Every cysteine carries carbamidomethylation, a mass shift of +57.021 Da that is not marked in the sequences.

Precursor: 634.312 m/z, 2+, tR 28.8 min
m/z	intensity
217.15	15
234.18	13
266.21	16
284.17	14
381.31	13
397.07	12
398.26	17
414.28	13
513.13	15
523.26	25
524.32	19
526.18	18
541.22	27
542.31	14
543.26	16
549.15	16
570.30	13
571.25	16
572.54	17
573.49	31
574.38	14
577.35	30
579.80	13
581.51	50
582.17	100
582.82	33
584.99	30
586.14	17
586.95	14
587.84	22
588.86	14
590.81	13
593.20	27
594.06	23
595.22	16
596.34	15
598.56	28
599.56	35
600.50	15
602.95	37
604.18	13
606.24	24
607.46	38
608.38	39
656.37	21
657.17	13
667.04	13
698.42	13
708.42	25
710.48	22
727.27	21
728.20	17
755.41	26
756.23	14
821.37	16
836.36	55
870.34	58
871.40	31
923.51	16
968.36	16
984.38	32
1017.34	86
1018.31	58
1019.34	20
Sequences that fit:
1) NK(+8)FDVDAADEK(+8), secure, 99%
Modified residues: a heavy SILAC label on K2 and a heavy SILAC label on K11; Share of listed intensity explained: 31%; Bond coverage: 7 of 10; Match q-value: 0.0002; Protein match: 5'-3' exoribonuclease 2 (XRN2, Q9H0D6); Location: 523-533; Organism: Homo sapiens; Measured neutral mass: 1266.609 Da
Peak annotations: y2 (284.17); y5 (541.22); y6 (656.37); y7 (755.41); y8 (870.34); y9 (1017.34); y10²⁺ (577.35); b3 (398.26); b4 (513.13); b6 (727.27); b9 (984.38); y5-H2O (523.26); b2-NH3 (234.18); y7+i (756.23); y8+i (871.40); y9+i (1018.31)

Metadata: This one is from Homo sapiens. Recorded for this sample: strain: RPE-1; material: cell lysate; extract: GFP nanotrap immunoprecipitation; silac channels: GFP (light), GFP-SNX3 (medium), GFP-SNX12 (heavy). The digesting enzyme was trypsin. Tandem mass spectra were obtained on LTQ Orbitrap Velos by means of CID fragmentation. MS2 resolution: low (0.5 m/z tolerance).